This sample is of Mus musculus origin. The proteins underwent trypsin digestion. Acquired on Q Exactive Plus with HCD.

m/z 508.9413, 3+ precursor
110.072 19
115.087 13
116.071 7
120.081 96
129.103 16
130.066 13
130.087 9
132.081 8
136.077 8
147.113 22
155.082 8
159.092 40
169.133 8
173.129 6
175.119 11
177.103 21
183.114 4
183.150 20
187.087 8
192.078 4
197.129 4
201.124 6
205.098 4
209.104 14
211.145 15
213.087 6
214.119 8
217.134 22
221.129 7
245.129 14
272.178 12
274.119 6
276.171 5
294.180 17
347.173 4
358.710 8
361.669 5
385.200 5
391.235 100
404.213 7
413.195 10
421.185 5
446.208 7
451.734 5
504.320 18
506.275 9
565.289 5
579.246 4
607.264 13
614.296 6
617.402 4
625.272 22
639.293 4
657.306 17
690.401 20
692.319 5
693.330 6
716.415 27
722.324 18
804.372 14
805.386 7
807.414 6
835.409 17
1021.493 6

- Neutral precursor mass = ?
  1523.802 Da, obtained as 3 × (m/z − 1.00728).

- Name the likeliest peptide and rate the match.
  {"GFAHPDPLWIPFK": "99%"}

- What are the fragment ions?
  immonium H 110.072
immonium F 120.081
y_1-H2O 129.103
y_1-NH3 130.087
y_1 147.113
immonium W 159.092
a_2 177.103
int(PL-CO) 183.150
b_2-H2O 187.087
b_2 205.098
int(AH) 209.104
int(PL) 211.145
int(PD) 213.087
int(PF-CO) 217.134
int(PF) 245.129
y_2-H2O 276.171
y_2 294.180
b_7^2 361.669
a_4 385.200
y_3 391.235
b_4 413.195
int(AHPD) 421.185
y_4 504.320
b_6-H2O 607.264
b_6 625.272
y_5 690.401
b_7 722.324
a_8 807.414
b_8 835.409
b_9 1021.493

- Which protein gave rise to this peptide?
  Condensin complex subunit 1 (Ncapd2, Q8K2Z4), residues 846 to 858.

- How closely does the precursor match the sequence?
  Theory gives m/z 508.9381; the error is then +6.3 ppm.

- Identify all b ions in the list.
  b2, b4, b6, b7, b8 and b9.